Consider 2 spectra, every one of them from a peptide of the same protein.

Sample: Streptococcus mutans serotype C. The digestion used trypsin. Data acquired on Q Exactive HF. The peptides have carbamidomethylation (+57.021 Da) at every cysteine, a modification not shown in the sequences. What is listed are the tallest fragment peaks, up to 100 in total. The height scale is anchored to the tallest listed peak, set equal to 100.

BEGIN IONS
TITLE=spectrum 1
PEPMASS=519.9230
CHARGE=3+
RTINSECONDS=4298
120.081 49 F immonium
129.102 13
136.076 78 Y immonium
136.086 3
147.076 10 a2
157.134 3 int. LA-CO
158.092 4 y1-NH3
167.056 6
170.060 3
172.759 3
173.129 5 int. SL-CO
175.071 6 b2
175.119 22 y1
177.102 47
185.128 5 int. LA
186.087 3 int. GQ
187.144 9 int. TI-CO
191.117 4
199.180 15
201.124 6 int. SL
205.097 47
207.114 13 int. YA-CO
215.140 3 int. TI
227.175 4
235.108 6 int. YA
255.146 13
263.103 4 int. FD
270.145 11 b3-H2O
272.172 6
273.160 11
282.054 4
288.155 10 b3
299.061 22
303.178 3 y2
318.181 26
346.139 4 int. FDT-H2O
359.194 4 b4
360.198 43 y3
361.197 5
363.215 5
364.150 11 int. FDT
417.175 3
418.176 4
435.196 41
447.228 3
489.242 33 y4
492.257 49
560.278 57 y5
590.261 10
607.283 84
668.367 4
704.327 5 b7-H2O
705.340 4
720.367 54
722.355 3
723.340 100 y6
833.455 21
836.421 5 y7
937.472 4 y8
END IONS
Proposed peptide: SSLAFDTIYAEGQR
Conf.: 99%
Other contenders: none found
Probable second peptide in the scan: GFLLDGYPR (2+), giving b2 205.097, y2 272.172, b3 318.181, y4 492.257, y5 607.283, y6 720.367, y7 833.455

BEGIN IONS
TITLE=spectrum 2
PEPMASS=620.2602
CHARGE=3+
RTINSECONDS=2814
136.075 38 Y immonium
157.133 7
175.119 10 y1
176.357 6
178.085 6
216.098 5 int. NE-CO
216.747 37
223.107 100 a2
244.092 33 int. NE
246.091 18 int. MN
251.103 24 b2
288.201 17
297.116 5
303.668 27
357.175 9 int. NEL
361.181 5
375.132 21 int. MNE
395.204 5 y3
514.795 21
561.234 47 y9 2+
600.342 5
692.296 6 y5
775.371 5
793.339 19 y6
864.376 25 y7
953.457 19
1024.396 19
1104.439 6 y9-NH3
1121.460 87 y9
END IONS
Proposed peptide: SYMNELPCATCHGYR
Conf.: 99%
Other contenders: none found

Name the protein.
UvrABC system protein A (uvrA, P72481).

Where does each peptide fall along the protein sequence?
SSLAFDTIYAEGQR (39-52), SYMNELPCATCHGYR (398-412).

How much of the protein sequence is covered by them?
29 of 943 residues (3%).